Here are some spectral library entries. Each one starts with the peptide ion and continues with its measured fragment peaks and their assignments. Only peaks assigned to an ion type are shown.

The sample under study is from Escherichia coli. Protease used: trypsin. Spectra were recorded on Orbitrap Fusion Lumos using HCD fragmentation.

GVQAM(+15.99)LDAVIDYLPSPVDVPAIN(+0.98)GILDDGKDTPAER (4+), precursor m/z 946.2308
185.092/44 <int(PS)>
229.119/49 <int(LD)>
251.103/141 <int(DY-CO)>
279.098/116 <int(DY)>
285.156/41 <b3>
312.156/89 <int(PVD)>
392.183/79 <int(IDY)>
411.225/74 <int(PVDV)>
472.253/38 <y4>
496.242/101 <int(PSPVD)>
503.229/51 <b5>
573.301/67 <y5>
595.309/134 <int(PSPVDV)>
616.314/51 <b6>
693.848/55 <y13 2+>
731.709/209 <y21 3+>
751.362/66 <y14 2+>
793.070/613 <y23 3+>
802.379/55 <b8>
807.905/62 <y15 2+>
830.765/48 <y24 3+>
873.445/88 <y8>
883.440/39 <b9-H2O>
891.949/546 <y17 2+>
901.447/178 <b9>
941.483/96 <y18 2+>
988.471/43 <y9>
998.997/105 <y19 2+>
1014.531/91 <b10>
1097.059/210 <y21 2+>
1129.558/265 <b11>
1140.573/68 <y22 2+>
1180.096/54 <y23-H2O 2+>
1180.598/100 <y23-NH3 2+>
1189.100/999 <y23 2+>
1292.622/236 <b12>
1386.692/118 <y13>
1405.706/233 <b13>
1501.717/141 <y14>
1782.891/129 <y17>
Probability: 0.99

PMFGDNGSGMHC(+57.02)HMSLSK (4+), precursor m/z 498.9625
201.106/430 <a2>
229.101/288 <b2>
234.146/126 <y2>
376.170/69 <b3>
425.521/135 <y11 3+>
433.192/88 <b4>
434.262/132 <y4>
482.543/75 <y13 3+>
494.459/610 <prec-H2O 4+>
494.708/999 <prec-NH3 4+>
494.957/897 <prec-NH3 4+ isotope>
548.219/334 <b5>
565.303/77 <y5>
588.915/312 <y16 3+>
594.261/589 <y10 2+>
637.777/434 <y11 2+>
657.283/68 <y12-H2O 2+>
666.288/319 <y12 2+>
702.363/118 <y6>
723.310/76 <y13 2+>
772.312/72 <y14-NH3 2+>
800.822/259 <y15-NH3 2+>
809.334/207 <y15 2+>
862.393/100 <y7>
Probability: 0.99